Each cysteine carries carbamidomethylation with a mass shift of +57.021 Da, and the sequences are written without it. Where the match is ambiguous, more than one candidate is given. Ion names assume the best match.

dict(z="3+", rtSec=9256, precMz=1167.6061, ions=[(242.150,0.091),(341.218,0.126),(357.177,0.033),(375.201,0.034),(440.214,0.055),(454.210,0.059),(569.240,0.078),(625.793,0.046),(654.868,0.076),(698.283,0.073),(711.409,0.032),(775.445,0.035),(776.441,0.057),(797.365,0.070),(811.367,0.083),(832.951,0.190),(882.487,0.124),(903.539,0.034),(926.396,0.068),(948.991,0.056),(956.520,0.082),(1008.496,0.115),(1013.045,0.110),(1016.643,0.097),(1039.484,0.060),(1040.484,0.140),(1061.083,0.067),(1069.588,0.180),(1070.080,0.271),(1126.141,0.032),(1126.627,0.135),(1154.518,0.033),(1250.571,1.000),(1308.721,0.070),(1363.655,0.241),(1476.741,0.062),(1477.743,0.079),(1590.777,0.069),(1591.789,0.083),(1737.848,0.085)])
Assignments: 454.210 (y3 +FCK); 569.240 (y4 +D); 698.283 (y5 +E); 811.367 (y6 +I); 926.396 (y7 +D); 1039.484 (y8 +L); 1250.571 (y10 +PN); 625.793 (y10(2+)); 1363.655 (y11 +L); 1476.741 (y12 +L); 1590.777 (y13 +N); 1737.848 (y14 +F); 903.539 (b8); 1016.643 (b9 +I); 1308.721 (b11 +YE); 654.868 (b11(2+)); 711.409 (b12(2+) +L); 775.445 (b13(2+) +Q); 832.951 (b14(2+) +D); 882.487 (b15(2+) +V); 1013.045 (b17(2+) +FN); 1069.588 (b18(2+) +L); 1126.141 (b19(2+) +L); 1061.083 (b18-NH3(2+)); 242.150 (LQ internal); 341.218 (NLL internal); 357.177 (LQD internal); 375.201 (FNL internal); 440.214 (PNLD internal); 1477.743 (y12 M+1); 1591.789 (y13 M+1)
Best candidate: KLPVNHTIIYELQDVFNLLPNLDIEDFCK [0.99]
Modifications: only the fixed ones
Molecular formula: C161H250N38O47S
Theoretical neutral mass: 3499.8061 Da
Error: -2.8 ppm
Explained intensity: 78%
Bonds covered: 17 of 28
From protein: 26S proteasome non-ATPase regulatory subunit 7 (NEMVEDRAFT_v1g161920, A7RRK5)
Residues: 221-249

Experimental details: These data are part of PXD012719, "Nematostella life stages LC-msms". The sample is from Nematostella vectensis. The protease here was trypsin. Which instrument and fragmentation? Q Exactive and HCD.